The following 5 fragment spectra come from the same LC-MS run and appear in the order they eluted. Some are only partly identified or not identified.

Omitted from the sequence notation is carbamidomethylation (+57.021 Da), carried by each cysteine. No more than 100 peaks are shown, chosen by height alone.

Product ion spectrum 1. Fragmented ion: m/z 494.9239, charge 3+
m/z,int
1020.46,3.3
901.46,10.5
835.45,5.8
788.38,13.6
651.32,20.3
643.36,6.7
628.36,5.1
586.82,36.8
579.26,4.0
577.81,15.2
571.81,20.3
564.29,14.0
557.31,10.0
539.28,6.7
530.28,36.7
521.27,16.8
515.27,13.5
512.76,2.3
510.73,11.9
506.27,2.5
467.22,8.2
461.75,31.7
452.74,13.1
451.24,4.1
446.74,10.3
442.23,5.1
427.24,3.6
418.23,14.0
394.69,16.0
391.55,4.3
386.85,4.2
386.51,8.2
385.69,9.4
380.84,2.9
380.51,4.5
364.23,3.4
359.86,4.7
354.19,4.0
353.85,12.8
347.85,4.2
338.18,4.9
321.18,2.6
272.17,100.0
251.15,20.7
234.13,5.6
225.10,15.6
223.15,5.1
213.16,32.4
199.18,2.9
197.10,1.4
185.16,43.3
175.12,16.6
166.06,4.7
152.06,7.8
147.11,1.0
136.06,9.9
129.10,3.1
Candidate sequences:
#1 VLLHSPGRPSS(ph)PR	90%
#2 VLLHSPGRPS(ph)SPR	5%
Positional isomers that this scan does not fully resolve.
Species: Mus musculus
Residues the ladder does not order: V1-L2, P6-S11
Identified fragments (top candidate):
175.12 y1
185.16 a2
197.10 HS-CO internal
213.16 b2
223.15 LH-CO internal
225.10 HS internal
251.15 LH internal
272.17 y2
338.18 LHS internal
364.23 LLH internal
386.51 y10(3+)
386.85 y10(3+) isotope
418.23 y8-H3PO4(2+)
461.75 y9-H3PO4(2+)
467.22 y8(2+)
510.73 y9(2+)
530.28 y10-H3PO4(2+)
557.31 b11-H3PO4(2+)
579.26 y10(2+)
586.82 y11-H3PO4(2+)
643.36 y12-H3PO4(2+)
835.45 y8-H3PO4
1020.46 y9

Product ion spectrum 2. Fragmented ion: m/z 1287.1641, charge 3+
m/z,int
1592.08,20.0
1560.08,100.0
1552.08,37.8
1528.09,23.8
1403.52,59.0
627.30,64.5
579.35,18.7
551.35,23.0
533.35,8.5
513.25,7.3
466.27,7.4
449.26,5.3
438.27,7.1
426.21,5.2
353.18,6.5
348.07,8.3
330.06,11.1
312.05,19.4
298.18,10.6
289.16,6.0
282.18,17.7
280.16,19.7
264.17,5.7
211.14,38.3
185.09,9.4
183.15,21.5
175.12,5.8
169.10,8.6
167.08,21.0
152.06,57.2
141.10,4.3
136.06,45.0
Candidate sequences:
#1 LPAPSLPLM(ox)M(ox)EGNGNGHEHCS(ph)DCENEEDNSHNR	90%
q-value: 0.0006
Species: Mus musculus
Residues the ladder does not order: L1-P2, P4-S5, P7-D22, C23-D28
Identified fragments:
175.12 y1
183.15 a2
211.14 b2
264.17 b3-H2O
280.16 PSL-H2O internal
282.18 b3
289.16 y2
298.18 PSL internal
353.18 PAPS internal
426.21 y3
438.27 a5
466.27 b5
513.25 y4
551.35 a6
579.35 b6
627.30 y5
1403.52 y11
1592.08 y27-H3PO4(2+)

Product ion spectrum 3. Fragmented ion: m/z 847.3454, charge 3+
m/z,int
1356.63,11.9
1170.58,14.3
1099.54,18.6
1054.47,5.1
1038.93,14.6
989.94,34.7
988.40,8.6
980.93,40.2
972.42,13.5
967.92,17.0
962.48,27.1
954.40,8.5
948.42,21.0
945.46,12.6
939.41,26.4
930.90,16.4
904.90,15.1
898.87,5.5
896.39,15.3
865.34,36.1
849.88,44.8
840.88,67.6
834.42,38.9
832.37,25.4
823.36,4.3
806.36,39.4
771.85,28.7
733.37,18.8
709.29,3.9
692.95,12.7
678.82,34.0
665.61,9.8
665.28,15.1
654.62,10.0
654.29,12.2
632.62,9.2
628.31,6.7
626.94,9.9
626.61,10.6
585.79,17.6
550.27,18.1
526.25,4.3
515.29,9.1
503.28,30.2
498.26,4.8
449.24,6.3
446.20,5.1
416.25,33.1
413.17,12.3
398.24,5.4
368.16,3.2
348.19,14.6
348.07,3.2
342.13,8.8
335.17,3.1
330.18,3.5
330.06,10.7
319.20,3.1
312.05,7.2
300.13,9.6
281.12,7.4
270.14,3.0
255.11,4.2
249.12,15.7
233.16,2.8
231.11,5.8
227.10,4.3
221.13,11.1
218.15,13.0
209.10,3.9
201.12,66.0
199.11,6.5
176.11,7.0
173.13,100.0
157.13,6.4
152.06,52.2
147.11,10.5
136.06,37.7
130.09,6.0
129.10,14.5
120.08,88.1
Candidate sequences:
#1 SLFTS(ph)QSS(ph)GEGEAHQTTESPTAK	85%
#2 SLFTS(ph)QS(ph)SGEGEAHQTTESPTAK	5%
#3 SLFT(ph)SQSS(ph)GEGEAHQTTESPTAK	5%
Positional isomers that this scan does not fully resolve.
Species: Mus musculus
Residues the ladder does not order: S1-L2, S5-Q6, S7-S8, G9-E10, G11-E12, T17-E18
Identified fragments (top candidate):
120.08 imm. F
129.10 y1-H2O
130.09 y1-NH3
147.11 y1
173.13 a2
199.11 PT internal
201.12 b2
209.10 AH internal
218.15 y2
221.13 FT-CO internal
231.11 FT-H2O internal
249.12 FT internal
270.14 PTA internal
319.20 y3
330.18 b3-H2O
348.19 b3
398.24 y4-H2O
416.25 y4
449.24 b4
503.28 y5
550.27 y10(2+)
585.79 y11(2+)
678.82 y13(2+)
733.37 y7
771.85 y15(2+)
806.36 y16-H3PO4(2+)
834.42 y8
849.88 y17-H3PO4(2+)
898.87 y17(2+)
945.46 y9-NH3
962.48 y9
1099.54 y10
1170.58 y11
1356.63 y13

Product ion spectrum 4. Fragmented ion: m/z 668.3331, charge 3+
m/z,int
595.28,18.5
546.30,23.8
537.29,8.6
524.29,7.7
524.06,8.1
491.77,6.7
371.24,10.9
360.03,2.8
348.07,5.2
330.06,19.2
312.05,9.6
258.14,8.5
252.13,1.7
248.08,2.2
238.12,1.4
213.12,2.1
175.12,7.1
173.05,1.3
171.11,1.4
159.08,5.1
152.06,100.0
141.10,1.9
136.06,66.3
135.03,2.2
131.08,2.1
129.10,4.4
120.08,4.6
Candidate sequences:
#1 SAVLDSGLAPPGEAVTS(ph)PVR	80%
#2 SAVLDSGLAPPGEAVT(ph)SPVR	10%
Positional isomers that this scan does not fully resolve.
Species: Mus musculus
Identified fragments (top candidate):
131.08 a2
159.08 b2
175.12 y1
252.13 PPG internal
258.14 b3
371.24 y3
546.30 y11-H3PO4(2+)
595.28 y11(2+)

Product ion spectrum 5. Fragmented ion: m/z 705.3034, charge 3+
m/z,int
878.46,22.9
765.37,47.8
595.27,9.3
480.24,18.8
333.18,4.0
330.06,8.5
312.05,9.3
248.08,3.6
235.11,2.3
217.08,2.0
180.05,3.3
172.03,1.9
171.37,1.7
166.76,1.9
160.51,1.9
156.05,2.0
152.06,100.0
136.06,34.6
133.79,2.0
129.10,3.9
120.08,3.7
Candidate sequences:
#1 IDS(ph)KDSTS(ph)ELLGLDFGEK	25%
#2 IDSKDS(ph)TS(ph)ELLGLDFGEK	20%
#3 IDS(ph)KDS(ph)TSELLGLDFGEK	20%
#4 IDS(ph)KDST(ph)SELLGLDFGEK	10%
Positional isomers that this scan does not fully resolve.
Identified fragments (top candidate):
120.08 imm. F
129.10 y1-H2O
333.18 y3
480.24 y4
595.27 y5
765.37 y7
878.46 y8

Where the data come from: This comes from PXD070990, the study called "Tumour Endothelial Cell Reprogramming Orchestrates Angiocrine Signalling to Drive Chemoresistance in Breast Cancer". The sample analysed here came from Mus musculus. Cells lysed in 8 M urea, reduced, alkylated, trypsin-bead digested, C18 desalted; phosphopeptides enriched with TiO2; label-free LC-MS/MS on Q Exactive, Mascot search, Pescal quantification. Sample details: strain: MMTV-PyMT tumour-derived cancer cells; material: cultured tumour epithelial cells; time: 2 days; extract: phosphopeptides (TiO2 enrichment). Digestion enzyme: trypsin. The instrument was Q Exactive.